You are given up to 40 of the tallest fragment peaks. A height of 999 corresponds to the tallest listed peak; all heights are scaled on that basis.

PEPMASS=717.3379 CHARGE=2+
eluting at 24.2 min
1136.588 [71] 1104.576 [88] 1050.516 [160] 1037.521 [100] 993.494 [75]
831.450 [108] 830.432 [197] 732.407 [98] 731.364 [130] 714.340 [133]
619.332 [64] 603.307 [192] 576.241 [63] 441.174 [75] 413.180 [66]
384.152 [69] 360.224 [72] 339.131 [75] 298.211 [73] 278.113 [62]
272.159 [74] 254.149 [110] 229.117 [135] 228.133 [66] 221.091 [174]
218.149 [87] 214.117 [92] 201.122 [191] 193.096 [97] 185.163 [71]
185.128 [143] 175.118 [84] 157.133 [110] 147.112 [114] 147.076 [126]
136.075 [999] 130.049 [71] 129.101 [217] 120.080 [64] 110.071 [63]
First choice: YGYGYVQGADAAAK - near certain
Modifications: none
Calculated mass: 1432.6623 Da
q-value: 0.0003
Measured neutral mass: 1432.661 Da
Order not shown by the fragments: Y1-G2, G8-D10
Interpreted peaks: 129.101 = y1-H2O; 136.075 = Y immonium; 147.112 = y1; 193.096 = a2; 201.122 = y2-NH3; 214.117 = AAA internal; 218.149 = y2; 221.091 = b2; 228.133 = VQ internal; 272.159 = y3-NH3; 278.113 = GYG internal; 360.224 = y4; 384.152 = b3; 413.180 = a4; 441.174 = b4; 603.307 = y7; 714.340 = y8-NH3; 731.364 = y8; 830.432 = y9; 993.494 = y10; 1050.516 = y11

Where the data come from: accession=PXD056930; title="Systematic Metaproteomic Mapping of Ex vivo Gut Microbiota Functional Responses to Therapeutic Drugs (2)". Sample details: organism: human gut metagenome; material: feces (ex vivo cultured gut microbiota). Proteolytic enzyme: trypsin. Mass spectrometer: Orbitrap Exploris 480. Fragmentation method: HCD.